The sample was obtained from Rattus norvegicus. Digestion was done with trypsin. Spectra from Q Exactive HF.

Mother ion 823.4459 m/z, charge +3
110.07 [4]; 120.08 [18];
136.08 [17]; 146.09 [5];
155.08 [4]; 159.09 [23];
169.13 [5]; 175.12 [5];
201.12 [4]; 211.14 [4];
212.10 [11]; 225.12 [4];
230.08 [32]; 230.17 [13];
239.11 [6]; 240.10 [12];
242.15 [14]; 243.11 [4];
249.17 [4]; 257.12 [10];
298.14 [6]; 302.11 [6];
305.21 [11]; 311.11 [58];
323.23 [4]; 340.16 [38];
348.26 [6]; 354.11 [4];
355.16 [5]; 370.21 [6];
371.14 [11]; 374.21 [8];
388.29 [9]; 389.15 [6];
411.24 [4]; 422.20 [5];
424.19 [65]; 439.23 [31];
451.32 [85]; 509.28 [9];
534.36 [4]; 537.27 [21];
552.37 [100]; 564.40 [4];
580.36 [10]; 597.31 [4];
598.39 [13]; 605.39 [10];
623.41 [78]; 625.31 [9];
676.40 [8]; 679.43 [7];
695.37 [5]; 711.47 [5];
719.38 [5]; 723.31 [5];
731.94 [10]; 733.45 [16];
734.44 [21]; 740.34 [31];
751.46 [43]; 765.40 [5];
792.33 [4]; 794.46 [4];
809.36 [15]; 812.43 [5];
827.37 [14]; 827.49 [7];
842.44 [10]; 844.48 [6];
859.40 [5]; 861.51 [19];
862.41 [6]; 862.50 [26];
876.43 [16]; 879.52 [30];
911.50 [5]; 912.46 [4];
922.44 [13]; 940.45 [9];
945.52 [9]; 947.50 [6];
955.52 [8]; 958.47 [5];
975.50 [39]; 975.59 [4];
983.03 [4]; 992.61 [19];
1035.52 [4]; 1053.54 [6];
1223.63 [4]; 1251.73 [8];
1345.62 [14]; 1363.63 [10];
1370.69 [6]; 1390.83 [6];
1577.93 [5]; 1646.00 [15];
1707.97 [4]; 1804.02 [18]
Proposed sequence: YM[+15.9949]LLPNQVWDSIIQQATK[+304.2071] (0.99)
Formula: C106[13C]7H179N25[15N]2O32S
Share of listed intensity explained: 69%
Bond coverage: 12 of 17
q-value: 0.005
Measured neutral mass: 2467.316 Da
Ion assignments:
mz,ion
136.08,imm. Y
159.09,imm. W
201.12,int SI
211.14,int LP
212.10,int PN
242.15,int IQ
243.11,int NQ
257.12,int QQ
302.11,int WD
305.21,cleaved tag
311.11,b2
340.16,int PNQ
370.21,int IQQ
371.14,int WDS-H2O
374.21,int M[+15.9949]LL
389.15,int WDS
424.19,b3
439.23,int PNQV
451.32,y1
509.28,a4
534.36,y2-H2O
537.27,b4
552.37,y2
605.39,y3-H2O
623.41,y3
625.31,int PNQVW
733.45,y4-H2O
734.44,y4-NH3
740.34,int PNQVWD
751.46,y4
812.43,b7-CH4SO
859.40,b7-NH3
861.51,y5-H2O
862.50,y5-NH3
876.43,b7
879.52,y5
911.50,b8-CH4SO
947.50,a8
958.47,b8-NH3
975.50,b8
975.59,y6-NH3
992.61,y6
1345.62,b11-H2O
1363.63,b11